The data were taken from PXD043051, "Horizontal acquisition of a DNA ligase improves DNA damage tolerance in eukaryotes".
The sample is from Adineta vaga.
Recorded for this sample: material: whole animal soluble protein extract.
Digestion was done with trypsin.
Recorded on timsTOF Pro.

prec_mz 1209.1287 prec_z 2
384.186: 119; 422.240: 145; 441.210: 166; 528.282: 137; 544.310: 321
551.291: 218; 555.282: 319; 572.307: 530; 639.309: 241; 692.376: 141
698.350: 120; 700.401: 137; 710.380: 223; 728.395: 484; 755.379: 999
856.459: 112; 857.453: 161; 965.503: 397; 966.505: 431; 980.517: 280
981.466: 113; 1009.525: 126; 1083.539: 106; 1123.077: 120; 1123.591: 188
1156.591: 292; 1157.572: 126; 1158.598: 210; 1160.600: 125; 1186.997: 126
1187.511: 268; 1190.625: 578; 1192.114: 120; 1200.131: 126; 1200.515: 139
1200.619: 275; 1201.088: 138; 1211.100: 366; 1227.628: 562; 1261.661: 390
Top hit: ATTQGIGVQSNVAPQPIGFEAGFK
Match probability: 90%
Elemental formula: C108H169N29O34
Calculated mass: 2416.2387 Da
Explained intensity: 69%
Bond coverage: 11 of 23
Order not shown by the fragments: A1-T2, T3-I6, G7-V8, S10-V12, P14-Q15, P16-I17, A21-K24
Fragment annotation: 384.186 (b4-H2O), 422.240 (y4), 441.210 (b5-H2O), 544.310 (a6), 551.291 (y5), 555.282 (b6-NH3), 572.307 (b6), 698.350 (y6), 700.401 (a8), 710.380 (b8-H2O), 728.395 (b8), 755.379 (y7), 856.459 (b9), 965.503 (y9), 966.505 (y9 13C), 1123.077 (y22^2), 1156.591 (b12), 1190.625 (y11), 1200.131 (parent-H2O^2), 1200.619 (parent-NH3^2), 1227.628 (b13), 1261.661 (y12)